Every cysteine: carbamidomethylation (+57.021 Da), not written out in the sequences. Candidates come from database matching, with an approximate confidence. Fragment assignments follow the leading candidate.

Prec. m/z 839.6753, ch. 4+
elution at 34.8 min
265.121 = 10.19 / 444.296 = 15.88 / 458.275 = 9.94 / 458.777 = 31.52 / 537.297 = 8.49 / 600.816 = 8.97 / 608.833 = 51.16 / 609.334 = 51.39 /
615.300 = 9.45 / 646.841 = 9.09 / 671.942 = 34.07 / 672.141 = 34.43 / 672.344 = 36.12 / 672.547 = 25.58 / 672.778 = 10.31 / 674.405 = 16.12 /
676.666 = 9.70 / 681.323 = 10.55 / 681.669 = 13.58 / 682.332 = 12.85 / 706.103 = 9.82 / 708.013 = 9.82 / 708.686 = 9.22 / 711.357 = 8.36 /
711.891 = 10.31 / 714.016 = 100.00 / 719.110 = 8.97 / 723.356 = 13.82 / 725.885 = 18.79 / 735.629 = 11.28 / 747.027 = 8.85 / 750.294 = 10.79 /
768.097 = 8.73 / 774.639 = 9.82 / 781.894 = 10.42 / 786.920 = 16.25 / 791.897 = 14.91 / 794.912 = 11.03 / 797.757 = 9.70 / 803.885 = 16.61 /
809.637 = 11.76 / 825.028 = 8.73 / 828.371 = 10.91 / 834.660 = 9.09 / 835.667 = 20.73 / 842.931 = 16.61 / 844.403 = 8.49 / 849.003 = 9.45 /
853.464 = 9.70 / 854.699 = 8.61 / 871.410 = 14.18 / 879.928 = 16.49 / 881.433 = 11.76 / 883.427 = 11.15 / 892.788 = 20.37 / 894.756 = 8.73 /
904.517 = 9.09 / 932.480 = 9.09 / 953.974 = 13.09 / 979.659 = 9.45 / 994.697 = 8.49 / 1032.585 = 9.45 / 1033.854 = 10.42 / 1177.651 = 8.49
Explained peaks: 458.275 b8(2+); 608.833 b10(2+); 609.334 b10(2+)+i; 674.405 b6; 681.323 y5; 681.669 y17(3+); 714.016 y18(3+); 725.885 b12(2+); 871.410 y15-NH3(2+); 879.928 y15(2+); 894.756 y22(3+)
Best hit: IRPVAHQIWDPHFGDALSRIYSDFWSNK
Reliability: 0.90
Chemical formula: C156H223N43O41 | Monoisotopic mass: 3354.6687 Da | Error: +1.0 ppm | Intensity explained: 31% | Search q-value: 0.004 | Observed mass: 3354.672 Da

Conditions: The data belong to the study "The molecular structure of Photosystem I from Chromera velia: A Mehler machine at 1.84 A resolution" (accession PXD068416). Sampled organism(s): Chromera velia. Gel spots excised, reduced (TCEP), alkylated (iodoacetamide), trypsin in-gel digestion; part of PsaS1 deglycosylated with PNGase F. EvoSep One, PepSep C18 15 cm, 44 min gradient, timsTOF SCP, DDA-PASEF. The sample: extract: in-gel tryptic digest. Proteolysis: trypsin. These spectra were measured on timsTOF SCP.